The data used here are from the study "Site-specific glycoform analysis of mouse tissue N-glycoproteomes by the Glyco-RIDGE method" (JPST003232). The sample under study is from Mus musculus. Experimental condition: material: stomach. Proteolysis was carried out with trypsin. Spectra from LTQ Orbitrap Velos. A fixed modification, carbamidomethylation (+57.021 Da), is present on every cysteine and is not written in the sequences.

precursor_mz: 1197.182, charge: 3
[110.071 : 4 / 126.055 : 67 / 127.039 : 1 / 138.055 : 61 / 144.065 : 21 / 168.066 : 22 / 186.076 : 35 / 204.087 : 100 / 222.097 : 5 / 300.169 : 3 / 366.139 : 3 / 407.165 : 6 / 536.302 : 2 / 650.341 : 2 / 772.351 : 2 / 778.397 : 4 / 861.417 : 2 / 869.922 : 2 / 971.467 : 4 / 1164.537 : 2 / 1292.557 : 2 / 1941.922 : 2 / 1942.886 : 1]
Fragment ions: imm H (110.071) | oxonium HexNAc fragment (138.055) | oxonium HexNAc fragment (144.065) | oxonium HexNAc-2H2O (168.066) | oxonium HexNAc-H2O (186.076) | oxonium HexNAc (204.087) | b2 (300.169) | oxonium HexHexNAc (366.139) | b4 (536.302) | b5 (650.341) | b7 (778.397) | Y0 2+ (869.922) | Y1 2+ (971.467) | Y1 (1941.922)
Peptide candidates:
#1 LWVHNGAPVNASASCR with an N-glycan of about 1851 Da, composition not settled: 90%
Measured neutral mass: 3588.524 Da